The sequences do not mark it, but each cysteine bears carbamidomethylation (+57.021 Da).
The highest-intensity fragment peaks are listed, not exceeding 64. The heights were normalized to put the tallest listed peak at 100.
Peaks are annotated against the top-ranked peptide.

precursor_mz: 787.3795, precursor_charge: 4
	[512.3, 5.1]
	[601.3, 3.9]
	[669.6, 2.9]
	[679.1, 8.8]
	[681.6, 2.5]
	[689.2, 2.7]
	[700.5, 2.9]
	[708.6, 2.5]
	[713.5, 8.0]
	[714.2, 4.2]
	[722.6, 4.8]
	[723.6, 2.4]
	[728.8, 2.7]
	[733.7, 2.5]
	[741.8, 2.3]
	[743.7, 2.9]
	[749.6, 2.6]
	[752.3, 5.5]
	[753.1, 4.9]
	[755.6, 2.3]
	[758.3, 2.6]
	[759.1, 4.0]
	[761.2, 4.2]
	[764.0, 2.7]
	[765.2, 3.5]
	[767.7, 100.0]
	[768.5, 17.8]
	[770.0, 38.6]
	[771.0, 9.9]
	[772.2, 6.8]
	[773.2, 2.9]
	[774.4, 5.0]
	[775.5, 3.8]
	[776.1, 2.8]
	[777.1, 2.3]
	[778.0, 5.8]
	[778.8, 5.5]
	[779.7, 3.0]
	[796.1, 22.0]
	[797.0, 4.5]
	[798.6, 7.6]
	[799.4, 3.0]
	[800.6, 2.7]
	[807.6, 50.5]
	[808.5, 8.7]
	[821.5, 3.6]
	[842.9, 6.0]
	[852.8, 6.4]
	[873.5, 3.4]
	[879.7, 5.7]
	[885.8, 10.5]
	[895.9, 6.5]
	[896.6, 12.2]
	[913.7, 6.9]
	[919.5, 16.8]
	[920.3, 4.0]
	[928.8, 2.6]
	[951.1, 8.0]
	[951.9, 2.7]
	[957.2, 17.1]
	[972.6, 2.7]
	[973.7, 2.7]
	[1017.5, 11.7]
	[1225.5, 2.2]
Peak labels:
y14^2+ 767.7
b14^2+ 807.6
b13-H2O^2+ 770.0
y15^2+ 796.1
y26^3+ or b26-H2O^3+ 957.2
y25^3+ 919.5
y24^3+ 885.8
b11^2+ 679.1
b12-H2O^2+ 713.5
y11 1225.5
First choice: DYLTEFSEHYASLGPPNPDNLPEDGKLK, highly likely
Mods: none; Formula: C141H208N34O48; Calculated monoisotopic mass: 3145.4880 Da; Precursor mass error: +0.3 ppm; Share of listed intensity explained: 52%; Bonds covered: 6 of 27; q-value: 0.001; Species: Magallana gigas; Observed mass: 3145.489 Da; Order taken from the database: D1-L3, E5-A11, S12-L13, P15-N17, P18-K28

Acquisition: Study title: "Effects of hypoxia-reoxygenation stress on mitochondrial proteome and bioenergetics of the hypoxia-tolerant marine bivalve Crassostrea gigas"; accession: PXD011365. The sample material stems from Magallana gigas. Sample details: material: gill mitochondria; extract: phosphoprotein-enriched mitochondrial proteins. Cleavage enzyme: trypsin. MS2 resolution: low (0.5 m/z tolerance).